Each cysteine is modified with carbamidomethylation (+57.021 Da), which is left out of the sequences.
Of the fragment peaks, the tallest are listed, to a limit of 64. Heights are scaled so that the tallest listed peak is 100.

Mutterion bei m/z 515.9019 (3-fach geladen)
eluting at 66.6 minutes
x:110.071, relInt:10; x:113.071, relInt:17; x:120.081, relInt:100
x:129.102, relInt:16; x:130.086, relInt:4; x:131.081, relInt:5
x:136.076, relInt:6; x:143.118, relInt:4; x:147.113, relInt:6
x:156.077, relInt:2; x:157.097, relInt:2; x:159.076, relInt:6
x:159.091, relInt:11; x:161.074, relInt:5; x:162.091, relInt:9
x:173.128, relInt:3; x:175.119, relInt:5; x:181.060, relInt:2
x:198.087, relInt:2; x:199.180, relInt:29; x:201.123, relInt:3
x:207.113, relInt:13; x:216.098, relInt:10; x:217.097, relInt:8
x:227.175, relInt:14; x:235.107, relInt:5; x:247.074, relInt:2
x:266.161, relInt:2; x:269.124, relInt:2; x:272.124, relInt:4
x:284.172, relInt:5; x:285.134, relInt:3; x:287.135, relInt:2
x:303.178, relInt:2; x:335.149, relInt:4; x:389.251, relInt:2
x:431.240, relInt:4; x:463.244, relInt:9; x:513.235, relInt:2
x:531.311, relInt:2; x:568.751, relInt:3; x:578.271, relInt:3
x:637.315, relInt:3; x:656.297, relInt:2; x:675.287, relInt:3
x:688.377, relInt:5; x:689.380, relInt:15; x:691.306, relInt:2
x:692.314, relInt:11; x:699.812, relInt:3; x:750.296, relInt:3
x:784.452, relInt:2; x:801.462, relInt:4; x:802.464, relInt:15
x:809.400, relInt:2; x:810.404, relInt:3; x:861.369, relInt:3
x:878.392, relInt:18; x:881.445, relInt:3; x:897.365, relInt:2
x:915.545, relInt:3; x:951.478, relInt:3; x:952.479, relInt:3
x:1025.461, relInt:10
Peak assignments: 147.113 (y1); 463.244 (y3); 578.271 (y4); 692.314 (y5); 878.392 (y6); 1025.461 (y7); 513.235 (y7++); 656.297 (y10++); 699.812 (y11++); 235.107 (b2); 129.102 (y1-H2O); 130.086 (y1-NH3); 675.287 (y5-NH3); 861.369 (y6-NH3); 568.751 (y8-NH3++); 691.306 (y11-NH3++); 217.097 (b2-H2O); 207.113 (a2); 131.081 (int. SA-CO); 159.076 (int. SA); 198.087 (int. SQ-H2O); 216.098 (int. SQ); 269.124 (int. ASQ-H2O); 287.135 (int. ASQ); 120.081 (immonium F); 159.091 (immonium W)
Peptide matches:
#1 FSASQFWNDCRK	0.99
PTMs: only the fixed ones
Formula: C68H96N20O20S
Monoisotopic mass: 1544.6830 Da
Precursor error: +0.5 ppm
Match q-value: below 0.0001
Neutral mass: 1544.684 Da
Order not shown by the fragments: A3-Q5, C10-R11

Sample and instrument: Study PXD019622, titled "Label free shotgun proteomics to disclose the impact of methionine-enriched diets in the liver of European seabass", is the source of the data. The sample comes from Dicentrarchus labrax. Sample conditions: material: liver; time: 85 days of feeding. The protease here was trypsin. The measurements were made on Q Exactive.